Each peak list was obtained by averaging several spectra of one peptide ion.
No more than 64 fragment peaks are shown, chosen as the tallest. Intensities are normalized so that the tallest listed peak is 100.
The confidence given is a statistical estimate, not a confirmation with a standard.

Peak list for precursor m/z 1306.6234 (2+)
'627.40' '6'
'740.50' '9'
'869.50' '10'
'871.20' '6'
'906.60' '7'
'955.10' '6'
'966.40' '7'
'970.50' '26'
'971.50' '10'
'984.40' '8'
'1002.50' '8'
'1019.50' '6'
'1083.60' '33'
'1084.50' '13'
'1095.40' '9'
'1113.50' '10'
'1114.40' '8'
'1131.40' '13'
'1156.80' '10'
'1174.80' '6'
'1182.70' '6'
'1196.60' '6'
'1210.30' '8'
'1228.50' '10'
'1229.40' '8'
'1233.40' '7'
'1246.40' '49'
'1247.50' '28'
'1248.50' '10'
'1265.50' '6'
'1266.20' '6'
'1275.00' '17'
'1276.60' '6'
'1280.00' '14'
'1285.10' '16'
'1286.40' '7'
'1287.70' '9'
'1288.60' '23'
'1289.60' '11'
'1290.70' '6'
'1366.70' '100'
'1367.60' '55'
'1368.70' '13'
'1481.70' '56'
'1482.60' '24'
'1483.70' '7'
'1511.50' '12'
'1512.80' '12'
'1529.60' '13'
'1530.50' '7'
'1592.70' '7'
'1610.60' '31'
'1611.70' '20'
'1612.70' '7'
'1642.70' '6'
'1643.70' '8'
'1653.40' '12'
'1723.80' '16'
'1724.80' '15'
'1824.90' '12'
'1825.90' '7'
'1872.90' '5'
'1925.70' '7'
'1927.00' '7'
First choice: GQDLGDTTTLEDPSVITEIM[+15.9949]SAFR 99%
Modifications: oxidation on M20; Formula: C110H178N28O43S; Share of listed intensity explained: 71%; Order taken from the database: G1-D3, L4-T8, P13-S14, M20-R24
Peak identities: 627.40 y5+, 740.50 y6+, 869.50 y7+, 871.20 b9-H2O+, 970.50 y8+, 971.50 y8+ isotope, 984.40 b10-H2O+, 1002.50 b10+, 1083.60 y9+, 1084.50 y9+ isotope, 1113.50 b11-H2O+, 1131.40 b11+, 1156.80 y21++, 1182.70 y10+, 1228.50 b12-H2O+, 1229.40 b12-H2O+ isotope, 1246.40 b12+, 1247.50 b12+ isotope, 1366.70 y12+, 1367.60 y12+ isotope, 1481.70 y13+, 1482.60 y13+ isotope, 1511.50 b15-H2O+, 1529.60 b15+, 1530.50 b15+ isotope, 1592.70 y14-H2O+, 1610.60 y14+, 1611.70 y14+ isotope, 1642.70 b16+, 1643.70 b16+ isotope, 1723.80 y15+, 1724.80 y15+ isotope, 1824.90 y16+, 1825.90 y16+ isotope, 1872.90 b18+

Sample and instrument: Taxon: Rattus norvegicus. Acquired with CID fragmentation. Low-resolution MS/MS; allow 0.5 m/z on fragment masses.